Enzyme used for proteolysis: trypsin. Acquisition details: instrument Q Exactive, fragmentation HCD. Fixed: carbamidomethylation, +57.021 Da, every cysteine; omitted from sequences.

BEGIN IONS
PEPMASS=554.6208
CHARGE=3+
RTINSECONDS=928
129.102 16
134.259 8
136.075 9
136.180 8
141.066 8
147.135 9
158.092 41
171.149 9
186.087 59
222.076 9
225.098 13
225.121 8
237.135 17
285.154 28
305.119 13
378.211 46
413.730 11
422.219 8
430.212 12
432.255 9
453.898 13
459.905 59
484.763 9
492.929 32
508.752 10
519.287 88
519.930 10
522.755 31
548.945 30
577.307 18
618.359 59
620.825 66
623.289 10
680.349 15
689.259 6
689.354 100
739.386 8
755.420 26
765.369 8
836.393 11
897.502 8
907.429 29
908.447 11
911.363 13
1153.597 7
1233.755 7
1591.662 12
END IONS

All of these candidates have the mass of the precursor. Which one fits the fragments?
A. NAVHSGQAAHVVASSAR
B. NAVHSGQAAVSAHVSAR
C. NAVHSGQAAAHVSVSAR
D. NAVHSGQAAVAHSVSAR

C

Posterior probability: 99%
Assigned peaks: 158.09 is a(2), 186.09 is b(2), 225.10 is internal HS, 237.14 is internal VH, 285.15 is b(3), 378.21 is y(7)^2, 413.73 is y(8)^2, 422.22 is b(4), 432.26 is y(4), 459.91 is y(14)^3, 484.76 is y(10)^2, 492.93 is y(15)^3, 519.29 is y(5), 522.76 is b(11)^2, 548.95 is precursor-NH3^3, 577.31 is y(12)^2, 618.36 is y(6), 620.83 is y(13)^2, 680.35 is y(14)-H2O^2, 689.35 is y(14)^2, 755.42 is y(7), 765.37 is b(8), 836.39 is b(9), 897.50 is y(9), 907.43 is b(10), 1153.60 is y(12)